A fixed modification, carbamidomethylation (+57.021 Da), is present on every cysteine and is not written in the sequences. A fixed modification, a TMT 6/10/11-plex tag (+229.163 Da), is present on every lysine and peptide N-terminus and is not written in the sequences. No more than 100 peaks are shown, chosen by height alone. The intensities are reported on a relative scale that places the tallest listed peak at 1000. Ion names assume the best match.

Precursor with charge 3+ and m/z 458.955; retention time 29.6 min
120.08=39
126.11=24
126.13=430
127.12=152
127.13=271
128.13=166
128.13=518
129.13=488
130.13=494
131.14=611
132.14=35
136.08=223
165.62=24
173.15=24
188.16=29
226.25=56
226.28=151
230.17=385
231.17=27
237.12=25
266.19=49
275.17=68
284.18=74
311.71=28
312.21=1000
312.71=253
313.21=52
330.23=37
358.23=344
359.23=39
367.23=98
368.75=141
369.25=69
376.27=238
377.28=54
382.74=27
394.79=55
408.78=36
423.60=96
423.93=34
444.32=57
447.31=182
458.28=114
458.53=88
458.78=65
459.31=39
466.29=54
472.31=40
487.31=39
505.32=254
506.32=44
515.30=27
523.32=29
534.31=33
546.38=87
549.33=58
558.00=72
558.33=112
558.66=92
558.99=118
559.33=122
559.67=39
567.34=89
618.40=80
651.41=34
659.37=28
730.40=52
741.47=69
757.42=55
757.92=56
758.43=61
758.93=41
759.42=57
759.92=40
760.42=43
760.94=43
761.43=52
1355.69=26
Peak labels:
m/z 126.13: reporter
m/z 127.12: reporter
m/z 127.13: reporter
m/z 128.13: reporter
m/z 128.13: reporter
m/z 129.13: reporter
m/z 130.13: reporter
m/z 131.14: reporter
m/z 132.14: reporter isotope
m/z 136.08: imm. Y
m/z 230.17: tag ion
m/z 231.17: tag ion isotope
m/z 275.17: b_3-H2O 2+
m/z 284.18: b_3 2+
m/z 367.23: b_1
m/z 376.27: y_1
m/z 377.28: y_1 isotope
m/z 447.31: y_2
m/z 466.29: b_2
m/z 546.38: y_3
m/z 549.33: b_3-H2O
m/z 567.34: b_3
m/z 730.40: b_4
Sequence: HVTYVVAK
Estimated confidence: 99%
Mods: only the fixed ones | Molecular formula: C59[13C]8H109N13[15N]2O15 | Matched intensity: 51% | Bond coverage: 7 of 7 | Neutral mass: 1373.843 Da

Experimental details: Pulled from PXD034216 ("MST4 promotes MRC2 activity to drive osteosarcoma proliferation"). The sample derives from Homo sapiens. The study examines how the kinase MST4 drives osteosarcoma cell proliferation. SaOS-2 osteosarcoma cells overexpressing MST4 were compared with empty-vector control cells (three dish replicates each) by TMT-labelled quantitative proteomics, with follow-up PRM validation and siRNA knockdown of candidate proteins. Experimental condition: strain: SaOS-2; material: osteosarcoma cells; tmt mix: MST4 overexpression and empty vector control, three replicates each. The protease here was trypsin. MS/MS on Orbitrap Fusion, fragmentation by HCD.